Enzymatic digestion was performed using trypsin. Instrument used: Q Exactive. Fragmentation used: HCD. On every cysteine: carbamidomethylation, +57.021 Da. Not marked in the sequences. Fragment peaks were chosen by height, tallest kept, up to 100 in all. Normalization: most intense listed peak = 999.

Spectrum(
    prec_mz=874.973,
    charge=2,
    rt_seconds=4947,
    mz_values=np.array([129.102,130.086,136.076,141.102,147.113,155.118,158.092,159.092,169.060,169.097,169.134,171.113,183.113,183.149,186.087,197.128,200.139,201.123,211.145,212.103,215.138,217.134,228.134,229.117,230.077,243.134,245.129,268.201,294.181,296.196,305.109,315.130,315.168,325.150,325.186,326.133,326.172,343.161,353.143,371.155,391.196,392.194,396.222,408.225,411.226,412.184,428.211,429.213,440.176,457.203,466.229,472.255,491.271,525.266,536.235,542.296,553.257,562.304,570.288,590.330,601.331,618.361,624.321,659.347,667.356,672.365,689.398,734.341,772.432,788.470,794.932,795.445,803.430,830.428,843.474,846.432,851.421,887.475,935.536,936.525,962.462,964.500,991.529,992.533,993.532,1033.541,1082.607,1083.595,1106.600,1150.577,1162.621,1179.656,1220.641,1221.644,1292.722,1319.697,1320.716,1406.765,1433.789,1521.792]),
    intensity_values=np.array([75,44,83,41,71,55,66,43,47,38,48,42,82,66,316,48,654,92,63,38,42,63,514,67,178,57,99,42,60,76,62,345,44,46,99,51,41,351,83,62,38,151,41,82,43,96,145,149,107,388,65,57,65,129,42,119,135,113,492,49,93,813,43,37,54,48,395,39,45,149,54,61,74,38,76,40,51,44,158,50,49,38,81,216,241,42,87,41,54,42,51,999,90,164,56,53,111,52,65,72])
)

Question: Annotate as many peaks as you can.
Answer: 147.113 = y1 +K, 294.181 = y2 +F, 408.225 = y3 +N, 618.361 = y5 +PL, 689.398 = y6 +A, 788.470 = y7 +V, 935.536 = y8 +F, 1082.607 = y9 +F, 1179.656 = y10 +P, 590.330 = y10(2+), 228.134 = b2 +NI, 343.161 = b3 +D, 457.203 = b4 +N, 570.288 = b5 +L, 129.102 = y1-H2O, 130.086 = y1-NH3, 391.196 = y3-NH3, 601.331 = y5-NH3, 672.365 = y6-NH3, 1162.621 = y10-NH3, 325.150 = b3-H2O, 326.133 = b3-NH3, 440.176 = b4-NH3, 553.257 = b5-NH3, 200.139 = a2, 315.168 = a3, 542.296 = a5, 141.102 = int AP-CO, 169.097 = int AP, 171.113 = int VA, 183.149 = int LP-CO, 201.123 = int ID-CO, 211.145 = int LP, 217.134 = int PF-CO, 229.117 = int ID, 230.077 = int DN, 245.129 = int PF, 325.186 = int NLP, 392.194 = int PFF, 396.222 = int APLN, 472.255 = int NLPF, 562.304 = int PFFVA

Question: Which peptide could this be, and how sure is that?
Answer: NIDNLPFFVAPLNFK (prob. 0.99)

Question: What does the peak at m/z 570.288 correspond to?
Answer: Identity of m/z 570.288: b5 - the first 5 residues (NIDNL), charge 1+.

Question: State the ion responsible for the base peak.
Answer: The ion y10 accounts for m/z 1179.656: the last 10 residues (PFFVAPLNFK), charge 1+.

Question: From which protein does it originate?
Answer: Uncharacterized protein (PSYICH_LOCUS11291, A0A9P0CXQ8), residues 398 to 412.

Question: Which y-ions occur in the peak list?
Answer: y1, y2, y3, y5, y6, y7, y8, y9 and y10.